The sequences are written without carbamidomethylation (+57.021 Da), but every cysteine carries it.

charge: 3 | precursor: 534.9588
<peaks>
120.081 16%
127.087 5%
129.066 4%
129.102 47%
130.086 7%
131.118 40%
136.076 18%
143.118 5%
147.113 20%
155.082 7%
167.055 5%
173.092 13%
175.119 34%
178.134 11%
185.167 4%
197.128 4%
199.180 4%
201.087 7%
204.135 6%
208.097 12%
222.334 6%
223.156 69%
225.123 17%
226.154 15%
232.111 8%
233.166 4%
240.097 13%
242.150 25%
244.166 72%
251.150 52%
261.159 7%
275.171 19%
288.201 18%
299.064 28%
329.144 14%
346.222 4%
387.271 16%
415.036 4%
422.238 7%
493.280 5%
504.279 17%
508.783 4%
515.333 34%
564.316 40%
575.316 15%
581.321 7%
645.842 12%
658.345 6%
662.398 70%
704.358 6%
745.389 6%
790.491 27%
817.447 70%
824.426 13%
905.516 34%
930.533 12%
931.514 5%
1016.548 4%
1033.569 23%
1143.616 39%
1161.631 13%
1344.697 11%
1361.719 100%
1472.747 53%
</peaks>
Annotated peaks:
ion	m/z
y1 +R	175.119
y2 +I	288.201
y3 +V	387.271
y4 +Q	515.333
y5 +F	662.398
y6 +K	790.491
y7 +D	905.516
y8 +Q	1033.569
y9 +Q	1161.631
y9(2+)	581.321
y10(2+) +E	645.842
y11 +A	1361.719
y12(2+) +Q	745.389
b2 +LQ	242.150
b11(2+)	658.345
y8-17	1016.548
y8-17(2+)	508.783
y9-18	1143.616
y11-17	1344.697
y12-17	1472.747
b2-17	225.123
int(AE-28)	173.092
int(AE)	201.087
int(QAE)	329.144
immonium F	120.081
Interpretation: LQAEQQDKFQVIR 0.99
Elemental formula: C70H115N21O22
Explained intensity: 47%
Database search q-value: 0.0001
Observed mass: 1601.855 Da

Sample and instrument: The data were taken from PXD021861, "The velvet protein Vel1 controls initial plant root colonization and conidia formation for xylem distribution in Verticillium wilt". This sample is of Verticillium dahliae JR2 origin. The sample: strain: JR2; material: mycelium; medium: potato dextrose medium; time: 72 h growth; extract: GFP-Trap affinity pull-down. Digestion protease: trypsin. The mass spectrometer used for acquisition was Q Exactive HF. Fragments with a clear isotope pattern were recalculated as singly charged ions.